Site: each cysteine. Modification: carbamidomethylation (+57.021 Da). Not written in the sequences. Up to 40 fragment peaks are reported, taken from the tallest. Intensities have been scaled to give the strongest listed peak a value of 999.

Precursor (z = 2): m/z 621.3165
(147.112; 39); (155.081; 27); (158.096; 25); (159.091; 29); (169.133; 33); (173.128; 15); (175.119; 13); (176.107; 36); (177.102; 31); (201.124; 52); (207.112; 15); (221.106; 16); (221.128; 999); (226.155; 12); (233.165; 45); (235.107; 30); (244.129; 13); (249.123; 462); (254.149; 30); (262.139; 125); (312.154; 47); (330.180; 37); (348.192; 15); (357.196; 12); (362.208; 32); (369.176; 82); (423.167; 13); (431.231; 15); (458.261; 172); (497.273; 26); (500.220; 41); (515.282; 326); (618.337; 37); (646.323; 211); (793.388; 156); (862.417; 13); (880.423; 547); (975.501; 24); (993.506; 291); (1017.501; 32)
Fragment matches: 147.112 (y1); 262.139 (y2); 458.261 (y4); 515.282 (y5); 646.323 (y6); 793.388 (y7); 880.423 (y8); 993.506 (y9); 249.123 (b2); 362.208 (b3); 244.129 (y2-H2O); 497.273 (y5-H2O); 862.417 (y8-H2O); 975.501 (y9-H2O); 431.231 (b4-H2O); 221.128 (a2); 155.081 (GP internal); 173.128 (IS-CO internal); 201.124 (IS internal); 207.112 (SF-CO internal); 235.107 (SF internal); 254.149 (GPV internal); 312.154 (PVD internal); 330.180 (FIS-H2O internal); 348.192 (FIS internal); 369.176 (GPVD internal); 423.167 (SFMG internal)
Top hit: TFISFMGPVDK
Chance of being right: 99%
Modifications: none | Calculated mass: 1240.6162 Da | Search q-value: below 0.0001 | Organism: Bdellovibrio bacteriovorus | Order not shown by the fragments: T1-F2, P8-V9

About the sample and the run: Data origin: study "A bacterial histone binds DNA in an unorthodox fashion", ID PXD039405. Sample details: organism: Bdellovibrio bacteriovorus; material: cells; extract: whole cell extract; method: Q Exactive, HCD, 120 min gradient. Digestion: trypsin. Peptide fragmentation: HCD.